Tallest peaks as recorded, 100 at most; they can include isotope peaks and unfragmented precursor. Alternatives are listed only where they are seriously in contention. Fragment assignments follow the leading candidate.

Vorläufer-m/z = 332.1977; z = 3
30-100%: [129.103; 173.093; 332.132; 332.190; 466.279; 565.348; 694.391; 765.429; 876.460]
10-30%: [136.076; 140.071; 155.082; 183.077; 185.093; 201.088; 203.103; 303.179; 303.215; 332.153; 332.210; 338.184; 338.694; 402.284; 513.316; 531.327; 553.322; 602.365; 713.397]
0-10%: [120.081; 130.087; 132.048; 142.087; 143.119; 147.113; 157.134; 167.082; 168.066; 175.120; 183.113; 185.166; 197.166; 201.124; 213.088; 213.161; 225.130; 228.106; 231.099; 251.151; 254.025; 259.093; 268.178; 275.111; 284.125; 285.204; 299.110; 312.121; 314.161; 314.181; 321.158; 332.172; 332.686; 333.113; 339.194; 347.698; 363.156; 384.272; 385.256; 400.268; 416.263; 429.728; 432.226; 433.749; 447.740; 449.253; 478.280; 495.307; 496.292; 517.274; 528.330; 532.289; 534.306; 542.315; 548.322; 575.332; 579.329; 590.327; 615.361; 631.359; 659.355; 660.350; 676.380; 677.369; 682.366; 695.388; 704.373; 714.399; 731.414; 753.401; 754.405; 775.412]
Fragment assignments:
- y1, 175.120
- y3, 303.179
- y4, 416.263
- y8++, 433.749
- y5, 553.322
- b5, 579.329
- y6, 682.366
- y7, 753.401
- y7 iso1, 754.405
Top hit: KIAEHIAGR
Confidence: high, 90%
Other candidates: none in contention
Modified residues: none
Precursor error: -0.7 ppm
Matched intensity: 5%
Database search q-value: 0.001
Protein: Trimethylguanosine synthase (TGS1, Q96RS0)
Measured neutral mass: 993.571 Da
Residues whose order the peaks leave open: A7-G8
Looks chimeric with: TEAEVKRY/3 at m/z 332.51, with b2 231.099, y2 338.184, y3 466.279, y4 565.348, y5 694.391, y6 765.429

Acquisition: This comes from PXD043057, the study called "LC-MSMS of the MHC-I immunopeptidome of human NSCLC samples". Material from Homo sapiens was analysed. Experimental condition: material: lung tumor tissue; clinical group: non-small cell lung carcinoma; extract: MHC class I immunoprecipitation (W6/32), eluted peptides. Was there a digestion step? No, the peptides were measured without protease treatment. Recorded on orbitrap.